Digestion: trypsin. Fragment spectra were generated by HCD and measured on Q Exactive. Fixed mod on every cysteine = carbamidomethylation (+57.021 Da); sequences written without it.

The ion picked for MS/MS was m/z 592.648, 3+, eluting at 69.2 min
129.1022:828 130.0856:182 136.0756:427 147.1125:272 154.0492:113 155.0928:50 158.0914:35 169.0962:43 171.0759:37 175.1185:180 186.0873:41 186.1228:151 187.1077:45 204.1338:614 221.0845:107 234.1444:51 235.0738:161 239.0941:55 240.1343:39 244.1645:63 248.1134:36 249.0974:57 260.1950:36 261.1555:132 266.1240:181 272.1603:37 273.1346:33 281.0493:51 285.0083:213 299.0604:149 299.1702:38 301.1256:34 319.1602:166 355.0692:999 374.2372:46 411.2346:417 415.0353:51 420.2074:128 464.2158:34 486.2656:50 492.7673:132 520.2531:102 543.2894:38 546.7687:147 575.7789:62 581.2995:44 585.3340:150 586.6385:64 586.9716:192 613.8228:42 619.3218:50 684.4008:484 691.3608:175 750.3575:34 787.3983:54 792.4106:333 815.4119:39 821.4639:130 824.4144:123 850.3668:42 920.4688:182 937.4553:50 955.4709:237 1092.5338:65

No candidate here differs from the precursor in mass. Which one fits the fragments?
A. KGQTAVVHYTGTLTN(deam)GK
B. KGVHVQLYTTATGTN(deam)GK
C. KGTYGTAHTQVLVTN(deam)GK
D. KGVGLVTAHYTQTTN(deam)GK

Candidate A. Matching the b and y ions to the spectrum gives 19 for A, 8 for B, 7 for C and 8 for D.

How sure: 99%
Fragment annotation: y1 +K 147.1125; y2 +G 204.1338; y3 +N(deam) 319.1602; y4 +T 420.2074; y7 +GTL 691.3608; y8 +T 792.4106; y9 +Y 955.4709; y10 +H 1092.5338; y10^2+ 546.7687; y16^2+ 824.4144; b2 +KG 186.1228; b5 +QTA 486.2656; b6 +V 585.3340; b7 +V 684.4008; b8 +H 821.4639; b8^2+ 411.2346; b9^2+ +Y 492.7673; b10^2+ +T 543.2894; b16^2+ 815.4119; y1-18 129.1022; y1-17 130.0856; y2-17 187.1077; y9-18 937.4553; y15-17^2+ 787.3983; b2-17 169.0962; prec-18^3+ 586.6385; prec-17^3+ 586.9716; int. GQ-28 158.0914; int. GQ 186.0873; int. TAV 272.1603; Imm-Y 136.0756